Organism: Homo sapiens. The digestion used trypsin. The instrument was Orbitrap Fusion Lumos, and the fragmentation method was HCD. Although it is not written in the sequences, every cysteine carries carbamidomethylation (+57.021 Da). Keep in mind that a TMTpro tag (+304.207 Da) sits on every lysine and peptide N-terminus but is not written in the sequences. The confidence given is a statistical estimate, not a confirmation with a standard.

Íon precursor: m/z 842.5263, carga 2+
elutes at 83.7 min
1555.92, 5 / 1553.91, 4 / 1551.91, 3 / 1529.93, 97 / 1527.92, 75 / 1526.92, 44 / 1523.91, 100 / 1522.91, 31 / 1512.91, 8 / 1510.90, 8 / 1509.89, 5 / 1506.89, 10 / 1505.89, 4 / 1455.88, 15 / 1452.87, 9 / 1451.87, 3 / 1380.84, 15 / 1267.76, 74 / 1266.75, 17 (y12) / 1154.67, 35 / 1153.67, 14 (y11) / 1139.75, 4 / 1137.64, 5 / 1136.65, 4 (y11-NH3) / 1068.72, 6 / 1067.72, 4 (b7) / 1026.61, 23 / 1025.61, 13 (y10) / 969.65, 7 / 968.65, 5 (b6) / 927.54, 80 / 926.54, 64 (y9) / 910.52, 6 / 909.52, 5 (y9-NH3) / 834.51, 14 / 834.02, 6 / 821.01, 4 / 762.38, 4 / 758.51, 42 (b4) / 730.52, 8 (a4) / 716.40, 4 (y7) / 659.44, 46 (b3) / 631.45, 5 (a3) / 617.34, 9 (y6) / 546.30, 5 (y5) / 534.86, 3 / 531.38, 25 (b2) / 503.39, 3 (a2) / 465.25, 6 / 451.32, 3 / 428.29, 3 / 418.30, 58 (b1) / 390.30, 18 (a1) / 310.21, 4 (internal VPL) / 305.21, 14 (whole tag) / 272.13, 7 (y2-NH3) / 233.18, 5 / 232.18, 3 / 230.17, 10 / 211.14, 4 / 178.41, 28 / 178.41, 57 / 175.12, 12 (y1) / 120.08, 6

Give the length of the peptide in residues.
Residues: 13.

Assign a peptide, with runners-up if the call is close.
LLQVPLVAGTVNR (confidence 0.99)

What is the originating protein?
Eukaryotic translation initiation factor 6 (EIF6, P56537), residues 176 to 188.

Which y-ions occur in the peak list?
y1, y5, y6, y7, y9, y10, y11 and y12.

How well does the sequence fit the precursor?
The theoretical value, m/z 842.5257, yields a relative error of +0.8 ppm.